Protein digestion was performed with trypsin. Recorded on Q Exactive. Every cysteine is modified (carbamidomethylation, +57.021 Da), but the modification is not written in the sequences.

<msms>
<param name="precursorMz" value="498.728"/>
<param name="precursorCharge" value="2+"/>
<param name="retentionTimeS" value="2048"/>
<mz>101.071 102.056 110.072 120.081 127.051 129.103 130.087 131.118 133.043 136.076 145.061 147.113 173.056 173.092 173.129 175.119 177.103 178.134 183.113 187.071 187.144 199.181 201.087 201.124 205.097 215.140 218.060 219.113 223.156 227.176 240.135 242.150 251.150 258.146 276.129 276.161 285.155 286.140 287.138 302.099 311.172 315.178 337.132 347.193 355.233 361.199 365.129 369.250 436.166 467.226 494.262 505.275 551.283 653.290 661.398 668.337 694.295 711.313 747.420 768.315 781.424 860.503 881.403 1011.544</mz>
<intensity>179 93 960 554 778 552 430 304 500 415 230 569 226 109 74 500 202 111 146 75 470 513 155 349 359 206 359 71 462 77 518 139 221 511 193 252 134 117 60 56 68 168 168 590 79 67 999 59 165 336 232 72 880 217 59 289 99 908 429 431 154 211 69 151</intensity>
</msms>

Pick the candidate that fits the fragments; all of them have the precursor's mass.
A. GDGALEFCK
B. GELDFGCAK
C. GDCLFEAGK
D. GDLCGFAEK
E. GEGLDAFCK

D
b and y ions that find a matching peak: 2 for A, 2 for B, 3 for C, 7 for D and 2 for E.

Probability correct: 99%
What each peak is:
mz,ion
102.056,immonium E
120.081,immonium F
129.103,y1-H2O+
130.087,y1-NH3+
133.043,immonium C(cam)
145.061,a2+
147.113,y1+
173.056,b2+
258.146,a3+
286.140,b3+
347.193,y3+
365.129,internal CGF
436.166,internal CGFA
494.262,y4+
551.283,y5+
694.295,y6-NH3+
711.313,y6+
Looks chimeric with: LLDADYER (2+), giving y1+ 175.119, b2+ 227.176, y3+ 467.226, y5+ 653.290, y6+ 768.315, y7+ 881.403